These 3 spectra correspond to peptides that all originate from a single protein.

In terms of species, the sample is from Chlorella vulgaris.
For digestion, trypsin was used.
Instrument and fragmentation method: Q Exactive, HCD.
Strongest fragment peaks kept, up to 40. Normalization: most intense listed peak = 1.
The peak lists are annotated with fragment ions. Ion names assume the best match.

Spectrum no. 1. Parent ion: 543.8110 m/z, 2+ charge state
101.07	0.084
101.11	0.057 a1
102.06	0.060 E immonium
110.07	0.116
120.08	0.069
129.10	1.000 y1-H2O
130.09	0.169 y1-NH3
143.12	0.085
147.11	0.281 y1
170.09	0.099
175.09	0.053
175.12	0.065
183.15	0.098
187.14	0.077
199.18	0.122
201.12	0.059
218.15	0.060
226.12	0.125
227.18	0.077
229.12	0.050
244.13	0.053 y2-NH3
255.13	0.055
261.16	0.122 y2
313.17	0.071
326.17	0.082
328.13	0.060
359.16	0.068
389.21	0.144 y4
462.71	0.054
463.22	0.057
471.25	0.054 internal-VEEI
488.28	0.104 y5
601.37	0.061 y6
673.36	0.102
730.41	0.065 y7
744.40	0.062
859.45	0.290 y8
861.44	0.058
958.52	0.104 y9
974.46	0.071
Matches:
1) KVEEIVGANK (confident, 99%)

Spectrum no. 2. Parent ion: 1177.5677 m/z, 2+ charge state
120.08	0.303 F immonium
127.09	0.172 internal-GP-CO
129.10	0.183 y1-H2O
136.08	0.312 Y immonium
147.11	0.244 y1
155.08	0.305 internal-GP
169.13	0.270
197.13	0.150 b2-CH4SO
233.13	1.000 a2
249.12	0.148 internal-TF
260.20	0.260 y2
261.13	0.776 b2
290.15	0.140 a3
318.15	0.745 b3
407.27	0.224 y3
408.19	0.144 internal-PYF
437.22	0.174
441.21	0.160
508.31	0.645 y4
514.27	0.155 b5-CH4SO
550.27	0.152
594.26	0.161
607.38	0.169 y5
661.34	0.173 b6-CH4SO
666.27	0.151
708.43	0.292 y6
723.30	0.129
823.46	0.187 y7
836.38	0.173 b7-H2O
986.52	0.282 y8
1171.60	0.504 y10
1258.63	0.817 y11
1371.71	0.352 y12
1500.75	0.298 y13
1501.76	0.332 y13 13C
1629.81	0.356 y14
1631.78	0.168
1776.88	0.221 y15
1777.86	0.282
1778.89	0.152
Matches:
1) M[+15.9949]IGPYFEELSGQYDTVTFLK (confident, 99%)

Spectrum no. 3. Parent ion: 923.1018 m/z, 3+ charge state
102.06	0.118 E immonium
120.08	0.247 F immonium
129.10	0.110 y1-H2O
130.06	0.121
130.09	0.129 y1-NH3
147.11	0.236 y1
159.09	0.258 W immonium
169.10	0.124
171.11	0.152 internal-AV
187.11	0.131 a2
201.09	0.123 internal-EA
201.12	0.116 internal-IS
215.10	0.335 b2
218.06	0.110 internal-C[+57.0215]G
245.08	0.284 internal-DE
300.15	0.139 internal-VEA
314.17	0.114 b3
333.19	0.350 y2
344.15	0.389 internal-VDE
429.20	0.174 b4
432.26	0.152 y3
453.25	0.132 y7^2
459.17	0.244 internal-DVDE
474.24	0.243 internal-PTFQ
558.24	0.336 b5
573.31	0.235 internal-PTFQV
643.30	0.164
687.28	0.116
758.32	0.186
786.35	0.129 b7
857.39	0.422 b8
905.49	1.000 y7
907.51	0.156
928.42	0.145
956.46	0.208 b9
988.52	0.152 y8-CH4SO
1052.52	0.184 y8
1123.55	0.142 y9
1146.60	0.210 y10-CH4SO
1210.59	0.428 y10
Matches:
1) VDVDEVEAVAAEC[+57.0215]GISAM[+15.9949]PTFQVWK (confident, 98%)

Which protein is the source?
Thioredoxin (D9Q98_007762, A0A9D4THJ6).

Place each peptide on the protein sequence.
MIGPYFEELSGQYDTVTFLK (39-58), VDVDEVEAVAAECGISAMPTFQVWK (59-83), KVEEIVGANK (87-96).

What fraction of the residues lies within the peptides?
In residues: 55 of 115, or 48%.